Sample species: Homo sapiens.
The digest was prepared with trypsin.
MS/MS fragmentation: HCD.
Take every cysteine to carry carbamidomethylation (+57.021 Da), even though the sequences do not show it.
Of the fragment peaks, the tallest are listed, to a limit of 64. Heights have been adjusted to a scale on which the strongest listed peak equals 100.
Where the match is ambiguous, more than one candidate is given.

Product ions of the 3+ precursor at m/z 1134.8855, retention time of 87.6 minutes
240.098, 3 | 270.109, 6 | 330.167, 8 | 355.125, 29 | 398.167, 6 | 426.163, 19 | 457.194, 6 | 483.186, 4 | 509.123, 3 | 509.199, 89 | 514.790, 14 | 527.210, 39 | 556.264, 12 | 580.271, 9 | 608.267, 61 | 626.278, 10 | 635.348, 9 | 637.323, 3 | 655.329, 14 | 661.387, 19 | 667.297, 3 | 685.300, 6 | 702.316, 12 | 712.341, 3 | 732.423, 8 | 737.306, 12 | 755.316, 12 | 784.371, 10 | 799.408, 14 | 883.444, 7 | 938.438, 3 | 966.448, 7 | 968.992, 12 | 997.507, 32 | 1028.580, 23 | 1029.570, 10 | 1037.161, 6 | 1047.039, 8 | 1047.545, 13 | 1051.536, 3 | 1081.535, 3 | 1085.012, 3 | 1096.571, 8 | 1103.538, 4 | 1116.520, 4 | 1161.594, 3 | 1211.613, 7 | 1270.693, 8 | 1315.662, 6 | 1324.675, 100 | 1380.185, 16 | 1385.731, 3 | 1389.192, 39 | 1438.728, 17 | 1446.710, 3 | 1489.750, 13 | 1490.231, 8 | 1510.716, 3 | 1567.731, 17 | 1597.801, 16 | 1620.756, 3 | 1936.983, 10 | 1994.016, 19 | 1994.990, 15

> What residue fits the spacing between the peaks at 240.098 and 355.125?
With a residue mass of 115.027, aspartate (D) matches the gap of 115.027.

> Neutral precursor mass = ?
3401.635 Da; that is (m/z − 1.00728) times 3.

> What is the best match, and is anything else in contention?
(pyro)-QQDATVEPETEVVGPELPDDLEPQAAPTSTKK
Match confidence: very high

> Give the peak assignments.
y25^2 at 1324.675, b5-18 at 509.199, b6-18 at 608.267, y26^2 at 1389.192, b5 at 527.210, y19^2 at 997.507, b3 at 355.125, y10 at 1028.580, y6 at 661.387, b4 at 426.163, y19 at 1994.016, y27^2 at 1438.728, y26-18^2 at 1380.185, y15 at 1597.801, y15^2 at 799.408, y10^2 at 514.790, internal-PETEVV at 655.329, y20^2 M+1 at 1047.545, y18^2 at 968.992, internal-PETEV at 556.264, b7 at 755.316, b7-18 at 737.306, y18 at 1936.983, b6 at 626.278, y12 at 1270.693, internal-TVE at 330.167, y7 at 732.423, y20^2 at 1047.039, y21^2 at 1096.571, y23^2 at 1211.613, internal-EPET at 457.194, a4 at 398.167, y25-18^2 at 1315.662, b2 at 240.098, internal-PELPDD at 667.297, y13 at 1385.731

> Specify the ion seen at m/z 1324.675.
That's y25^2 at m/z 1324.675, in other words the last 25 residues (PETEVVGPELPDDLEPQAAPTSTKK), charge 2+.

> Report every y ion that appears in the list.
y6, y7, y10, y12, y13, y15, y18, y19, y20, y21, y23, y25, y26 and y27.

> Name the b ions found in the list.
b2, b3, b4, b5, b6 and b7.

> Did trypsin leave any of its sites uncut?
Missed sites: 1, after K31.